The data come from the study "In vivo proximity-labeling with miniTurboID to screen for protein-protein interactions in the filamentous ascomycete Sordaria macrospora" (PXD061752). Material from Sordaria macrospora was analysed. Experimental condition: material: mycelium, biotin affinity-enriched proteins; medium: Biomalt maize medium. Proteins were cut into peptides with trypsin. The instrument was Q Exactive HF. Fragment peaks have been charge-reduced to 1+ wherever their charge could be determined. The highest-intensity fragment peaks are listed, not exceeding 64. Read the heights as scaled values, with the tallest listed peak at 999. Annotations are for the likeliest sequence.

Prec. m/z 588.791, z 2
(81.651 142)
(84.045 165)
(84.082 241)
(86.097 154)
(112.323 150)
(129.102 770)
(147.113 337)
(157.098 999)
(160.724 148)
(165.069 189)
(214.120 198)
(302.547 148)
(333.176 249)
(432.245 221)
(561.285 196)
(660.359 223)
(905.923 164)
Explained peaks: {"y1 +K": 147.11, "y3 +GE": 333.18, "y4 +V": 432.25, "y5 +E": 561.29, "y6 +V": 660.36, "b2 +VG": 157.10, "b3 +G": 214.12, "a2": 129.10, "immonium E-H2O": 84.05, "immonium K-NH3": 84.08}
Call: VGGSSEVEVGEK
ID confidence: secure, 99%
Modified residues: none; Explained intensity: 77%; Backbone bonds with an ion: 7 of 11; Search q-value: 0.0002; Species: Sordaria macrospora; Order taken from the database: V1-G2, S4-E6, G10-E11